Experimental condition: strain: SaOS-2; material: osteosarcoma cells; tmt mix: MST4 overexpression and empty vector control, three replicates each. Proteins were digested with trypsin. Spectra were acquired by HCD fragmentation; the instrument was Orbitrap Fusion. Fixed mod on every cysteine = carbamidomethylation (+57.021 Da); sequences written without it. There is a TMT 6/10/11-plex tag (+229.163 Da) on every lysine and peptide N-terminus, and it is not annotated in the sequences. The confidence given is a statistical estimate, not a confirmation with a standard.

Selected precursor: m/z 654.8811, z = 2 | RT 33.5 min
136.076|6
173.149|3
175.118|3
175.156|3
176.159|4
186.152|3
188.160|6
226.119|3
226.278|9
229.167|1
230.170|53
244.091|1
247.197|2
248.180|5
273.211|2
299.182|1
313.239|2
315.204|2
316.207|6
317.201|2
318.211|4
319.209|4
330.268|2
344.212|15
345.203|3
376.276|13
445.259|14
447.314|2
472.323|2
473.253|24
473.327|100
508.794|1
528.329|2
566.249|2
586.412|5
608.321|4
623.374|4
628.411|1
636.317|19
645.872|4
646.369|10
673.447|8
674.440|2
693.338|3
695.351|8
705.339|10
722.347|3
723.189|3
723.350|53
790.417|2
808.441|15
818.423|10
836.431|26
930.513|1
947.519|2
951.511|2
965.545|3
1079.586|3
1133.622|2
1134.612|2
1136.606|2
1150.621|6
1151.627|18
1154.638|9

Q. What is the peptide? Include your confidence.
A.
1) NEYSIPK: high

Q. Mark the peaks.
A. immonium Y at 136.08 | cleaved tag at 230.17 | b1+ at 344.21 | y1+ at 376.28 | a2+ at 445.26 | b2+ at 473.25 | y2+ at 473.33 | y3+ at 586.41 | a3+ at 608.32 | b3+ at 636.32 | precursor-H2O++ at 645.87 | precursor-NH3++ at 646.37 | y4+ at 673.45 | a4+ at 695.35 | b4-H2O+ at 705.34 | b4+ at 723.35 | a5+ at 808.44 | b5-H2O+ at 818.42 | b5+ at 836.43 | y6+ at 965.55

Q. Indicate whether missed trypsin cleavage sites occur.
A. The peptide contains none.

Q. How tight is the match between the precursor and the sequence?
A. The calculated m/z comes out at 654.8818, for an error of -1.1 ppm.